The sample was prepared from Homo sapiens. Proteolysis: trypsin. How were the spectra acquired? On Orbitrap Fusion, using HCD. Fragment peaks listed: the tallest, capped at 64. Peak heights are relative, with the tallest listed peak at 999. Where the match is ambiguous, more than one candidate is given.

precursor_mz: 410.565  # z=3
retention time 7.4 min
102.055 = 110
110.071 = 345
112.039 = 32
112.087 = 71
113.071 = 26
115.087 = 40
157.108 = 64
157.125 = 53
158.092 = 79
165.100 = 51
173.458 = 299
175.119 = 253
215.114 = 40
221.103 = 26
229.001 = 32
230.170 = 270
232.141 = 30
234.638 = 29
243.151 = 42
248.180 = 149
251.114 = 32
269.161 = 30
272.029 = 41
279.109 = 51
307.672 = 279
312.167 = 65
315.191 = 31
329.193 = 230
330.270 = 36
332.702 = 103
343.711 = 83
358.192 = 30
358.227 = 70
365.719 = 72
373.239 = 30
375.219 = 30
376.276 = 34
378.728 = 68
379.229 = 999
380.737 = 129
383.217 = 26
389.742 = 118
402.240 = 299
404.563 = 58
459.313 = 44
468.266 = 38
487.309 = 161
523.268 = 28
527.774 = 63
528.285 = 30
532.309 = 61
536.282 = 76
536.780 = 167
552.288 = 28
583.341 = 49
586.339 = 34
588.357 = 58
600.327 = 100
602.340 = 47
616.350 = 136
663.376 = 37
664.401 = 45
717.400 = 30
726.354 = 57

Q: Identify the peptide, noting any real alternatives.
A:
  (+42.01)-SK(+229.16)EERPGR - 99%

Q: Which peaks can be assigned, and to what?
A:
307.672,y5(2+)
230.170,cleaved tag
175.119,y1
329.193,y3
487.309,b2
616.350,b3
102.055,a1
158.092,y1-NH3
112.087,immonium R-NH3
312.167,y3-NH3
157.108,y1-H2O
404.563,parent-H2O(3+)
588.357,a3
726.354,y6-NH3
165.100,y3(2+)
459.313,a2
243.151,y4(2+)
215.114,y2-NH3
468.266,y4-NH3
232.141,y2
528.285,b7(2+)
234.638,y4-NH3(2+)

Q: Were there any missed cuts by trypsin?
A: 1; cleavage was missed after K2.

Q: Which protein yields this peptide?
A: Acetoacetyl-CoA synthetase (AACS, Q86V21), residues 2 to 9.